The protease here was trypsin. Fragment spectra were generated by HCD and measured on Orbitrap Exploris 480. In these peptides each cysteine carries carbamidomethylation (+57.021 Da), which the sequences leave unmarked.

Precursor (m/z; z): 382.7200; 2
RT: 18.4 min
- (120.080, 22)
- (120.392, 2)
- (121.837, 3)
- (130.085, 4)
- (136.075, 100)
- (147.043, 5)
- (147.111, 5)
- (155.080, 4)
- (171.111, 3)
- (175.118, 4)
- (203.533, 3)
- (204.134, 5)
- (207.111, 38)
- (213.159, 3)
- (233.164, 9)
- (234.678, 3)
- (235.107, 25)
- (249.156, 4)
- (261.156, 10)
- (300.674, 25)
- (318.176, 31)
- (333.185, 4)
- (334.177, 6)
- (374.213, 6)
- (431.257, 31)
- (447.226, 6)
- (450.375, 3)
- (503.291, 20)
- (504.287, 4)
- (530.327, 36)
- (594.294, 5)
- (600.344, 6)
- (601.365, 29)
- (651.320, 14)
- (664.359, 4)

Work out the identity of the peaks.
147.111 y1 +K; 204.134 y2 +G; 261.156 y3 +G; 318.176 y4 +G; 431.257 y5 +L; 530.327 y6 +V; 601.365 y7 +A; 235.107 b2 +YA; 334.177 b3 +V; 504.287 b5 +LG; 130.085 y1-NH3; 207.111 a2; 171.111 internal AV; 213.159 internal VL; 136.075 Y immonium

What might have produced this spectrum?
YAVLGGGK (99%)

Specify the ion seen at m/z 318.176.
The ion y4 accounts for m/z 318.176: the last 4 residues (GGGK), charge 1+.

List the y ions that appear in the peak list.
y1, y2, y3, y4, y5, y6 and y7.

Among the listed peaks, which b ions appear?
b2, b3 and b5.